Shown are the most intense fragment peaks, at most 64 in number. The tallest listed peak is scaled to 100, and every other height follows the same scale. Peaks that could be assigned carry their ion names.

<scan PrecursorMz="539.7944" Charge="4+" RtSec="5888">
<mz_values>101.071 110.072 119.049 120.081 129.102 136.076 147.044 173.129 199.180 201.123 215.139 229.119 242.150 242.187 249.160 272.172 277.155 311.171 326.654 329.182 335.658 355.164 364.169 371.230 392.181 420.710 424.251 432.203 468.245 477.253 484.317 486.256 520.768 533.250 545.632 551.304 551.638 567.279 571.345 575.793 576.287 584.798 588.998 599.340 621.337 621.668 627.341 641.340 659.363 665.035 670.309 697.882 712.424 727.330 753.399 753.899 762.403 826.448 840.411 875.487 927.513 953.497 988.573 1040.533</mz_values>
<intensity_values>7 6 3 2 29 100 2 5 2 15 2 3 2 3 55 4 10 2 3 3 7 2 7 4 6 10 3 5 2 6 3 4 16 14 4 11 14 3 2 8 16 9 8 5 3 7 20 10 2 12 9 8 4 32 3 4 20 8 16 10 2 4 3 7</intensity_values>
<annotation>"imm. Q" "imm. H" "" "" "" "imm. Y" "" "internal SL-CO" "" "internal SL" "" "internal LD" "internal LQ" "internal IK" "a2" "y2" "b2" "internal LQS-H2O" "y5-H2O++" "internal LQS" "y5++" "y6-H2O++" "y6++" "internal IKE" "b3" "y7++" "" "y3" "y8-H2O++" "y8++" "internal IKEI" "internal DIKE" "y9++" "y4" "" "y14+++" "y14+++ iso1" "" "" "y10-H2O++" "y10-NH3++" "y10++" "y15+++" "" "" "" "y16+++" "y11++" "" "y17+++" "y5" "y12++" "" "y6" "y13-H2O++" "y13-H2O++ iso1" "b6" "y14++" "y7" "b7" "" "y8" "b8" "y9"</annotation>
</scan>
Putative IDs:
- YLDIKEILQSLLGHTC(+57.02)PR, 99%
Modifications: carbamidomethylation on C16
Chemical formula: C96H158N26O28S
Monoisotopic mass: 2155.1460 Da
Taxon: Homo sapiens
Precursor neutral mass: 2155.148 Da
Residues whose order the peaks leave open: K5-E6, P17-R18

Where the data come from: In terms of species, the sample is from Homo sapiens. Conditions of this sample: extract: K-GG peptide immunoprecipitation; treatment: none. Protein digestion was performed with trypsin. For these spectra the fragmentation method was HCD.